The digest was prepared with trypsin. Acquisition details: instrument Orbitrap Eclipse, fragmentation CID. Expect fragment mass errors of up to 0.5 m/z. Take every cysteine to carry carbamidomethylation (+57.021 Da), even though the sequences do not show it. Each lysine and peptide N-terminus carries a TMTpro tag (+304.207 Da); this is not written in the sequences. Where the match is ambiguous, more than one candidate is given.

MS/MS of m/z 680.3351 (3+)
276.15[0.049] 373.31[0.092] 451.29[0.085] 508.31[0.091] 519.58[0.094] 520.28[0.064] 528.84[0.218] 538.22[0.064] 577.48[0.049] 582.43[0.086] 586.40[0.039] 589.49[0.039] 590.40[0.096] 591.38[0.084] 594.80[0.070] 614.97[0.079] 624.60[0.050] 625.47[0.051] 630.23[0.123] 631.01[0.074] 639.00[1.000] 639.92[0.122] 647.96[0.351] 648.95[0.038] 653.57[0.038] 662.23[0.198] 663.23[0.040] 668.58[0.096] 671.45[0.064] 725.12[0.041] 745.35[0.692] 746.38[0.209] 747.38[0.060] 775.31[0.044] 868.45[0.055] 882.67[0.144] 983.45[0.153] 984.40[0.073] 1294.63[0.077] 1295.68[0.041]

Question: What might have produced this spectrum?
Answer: GPMYDDPTLPEGWTR (confidence 99%)

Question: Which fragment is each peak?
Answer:
  639.00 b9-18^2
  745.35 y6
  647.96 b9^2
  528.84 y9^2
  746.38 y6 iso1
  983.45 b6
  882.67 b13^2
  630.23 y5-18
  590.40 b3
  373.31 y6^2
  582.43 b8-18^2
  1294.63 b9
  984.40 b6 iso1
  868.45 b5
  276.15 y2
  577.48 y10-18^2
  1295.68 b9 iso1
  586.40 y10^2

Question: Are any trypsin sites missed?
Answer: No, none.

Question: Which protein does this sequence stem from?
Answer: Methyl-CpG-binding protein 2 (MECP2, P51608), residues 92 to 106.

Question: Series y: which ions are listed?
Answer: y2, y6, y9 and y10.

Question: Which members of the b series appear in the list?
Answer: b3, b5, b6, b9 and b13.